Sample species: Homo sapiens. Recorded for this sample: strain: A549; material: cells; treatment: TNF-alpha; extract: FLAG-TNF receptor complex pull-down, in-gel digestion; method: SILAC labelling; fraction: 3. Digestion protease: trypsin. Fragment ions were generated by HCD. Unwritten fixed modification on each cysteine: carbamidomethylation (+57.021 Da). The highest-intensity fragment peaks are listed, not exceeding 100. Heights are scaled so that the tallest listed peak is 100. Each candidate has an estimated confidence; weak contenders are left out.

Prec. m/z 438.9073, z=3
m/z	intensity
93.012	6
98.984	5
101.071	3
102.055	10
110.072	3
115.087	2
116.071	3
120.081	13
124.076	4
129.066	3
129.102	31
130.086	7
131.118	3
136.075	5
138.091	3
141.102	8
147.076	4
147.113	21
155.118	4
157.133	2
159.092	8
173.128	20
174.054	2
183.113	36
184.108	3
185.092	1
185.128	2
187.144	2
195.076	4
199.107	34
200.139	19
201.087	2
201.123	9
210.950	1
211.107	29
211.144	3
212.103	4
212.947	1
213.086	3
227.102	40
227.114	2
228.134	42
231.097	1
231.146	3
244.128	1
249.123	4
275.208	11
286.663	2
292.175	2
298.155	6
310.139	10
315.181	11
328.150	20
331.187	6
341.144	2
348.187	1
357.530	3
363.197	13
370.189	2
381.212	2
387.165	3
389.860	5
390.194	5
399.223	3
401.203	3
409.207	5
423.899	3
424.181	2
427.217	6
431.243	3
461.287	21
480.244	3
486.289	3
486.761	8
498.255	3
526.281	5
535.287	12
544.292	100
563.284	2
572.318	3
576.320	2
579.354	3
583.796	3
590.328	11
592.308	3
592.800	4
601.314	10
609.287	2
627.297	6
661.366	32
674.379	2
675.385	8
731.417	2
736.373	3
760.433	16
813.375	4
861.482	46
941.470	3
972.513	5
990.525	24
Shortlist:
* INPETVAEWKK | 0.99
Monoisotopic mass: 1313.6980 Da
Error: +1.6 ppm
Organism: Homo sapiens
Residues the ladder does not order: none
Marked peaks: 102.06 (E immonium) | 129.10 (y1-H2O) | 130.09 (y1-NH3) | 147.11 (y1) | 159.09 (W immonium) | 173.13 (int. TV-CO) | 183.11 (int. TV-H2O) | 184.11 (int. NP-CO) | 199.11 (int. PE-CO) | 200.14 (a2) | 201.09 (int. AE) | 201.12 (int. TV) | 211.11 (b2-NH3) | 212.10 (int. NP) | 213.09 (int. ET-H2O) | 227.10 (int. PE) | 228.13 (b2) | 231.10 (int. ET) | 231.15 (y3++) | 275.21 (y2) | 286.66 (y4-H2O++) | 310.14 (int. PET-H2O) | 315.18 (int. WK) | 328.15 (int. PET) | 331.19 (y5++) | 341.14 (int. NPE) | 363.20 (y9+++) | 387.17 (int. AEW) | 401.20 (int. ETVA) | 427.22 (int. PETV) | 431.24 (y7++) | 461.29 (y3) | 486.76 (y8-H2O++) | 498.26 (int. PETVA) | 535.29 (y9-H2O++) | 544.29 (y9++) | 572.32 (y4-H2O) | 590.33 (y4) | 592.31 (y10-H2O++) | 592.80 (y10-NH3++) | 601.31 (y10++) | 627.30 (int. PETVAE) | 661.37 (y5) | 760.43 (y6) | 861.48 (y7) | 972.51 (y8-H2O) | 990.53 (y8)